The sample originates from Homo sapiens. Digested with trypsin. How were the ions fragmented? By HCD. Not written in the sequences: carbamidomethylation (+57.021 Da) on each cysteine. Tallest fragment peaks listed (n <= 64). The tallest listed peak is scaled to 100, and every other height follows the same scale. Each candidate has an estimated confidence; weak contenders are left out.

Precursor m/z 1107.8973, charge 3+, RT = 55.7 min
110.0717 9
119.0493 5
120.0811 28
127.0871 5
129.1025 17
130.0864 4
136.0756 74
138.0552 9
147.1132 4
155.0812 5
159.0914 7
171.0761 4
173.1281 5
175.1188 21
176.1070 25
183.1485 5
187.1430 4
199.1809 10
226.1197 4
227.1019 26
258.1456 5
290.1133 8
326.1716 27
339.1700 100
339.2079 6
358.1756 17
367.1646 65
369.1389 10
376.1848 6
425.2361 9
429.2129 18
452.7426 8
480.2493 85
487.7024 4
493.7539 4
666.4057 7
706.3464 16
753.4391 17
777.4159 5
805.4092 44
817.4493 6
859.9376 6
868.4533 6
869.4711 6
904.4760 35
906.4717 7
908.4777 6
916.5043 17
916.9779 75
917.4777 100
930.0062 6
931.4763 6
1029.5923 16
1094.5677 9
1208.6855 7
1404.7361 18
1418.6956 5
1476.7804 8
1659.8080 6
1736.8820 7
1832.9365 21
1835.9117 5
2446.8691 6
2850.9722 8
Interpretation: [+42.0106]-YYIPEVVYSGLYPPYAGGGGFLYSGHLALR
Confidence: 0.90
Mods: acetylation on the N-terminus
Molecular formula: C161H225N35O42
Cleavages seen: 10 of 29
Residues the ladder does not order: Y1-Y2, I3-V7, Y8-Y12, P14-A16, G17-F21, G25-L29
Identified fragments: 110.0717 H immonium, 120.0811 F immonium, 136.0756 Y immonium, 175.1188 y1, 258.1456 internal SGL, 326.1716 internal PEV, 358.1756 internal YPP, 369.1389 b2, 429.2129 internal PPYA, 666.4057 y6, 753.4391 y7, 859.9376 y17-NH3++, 868.4533 y17++, 906.4717 b7, 908.4777 y18-NH3++, 916.5043 y8, 916.9779 y18++, 917.4777 y18++ isotope, 1029.5923 y9, 1404.7361 y14, 1832.9365 y18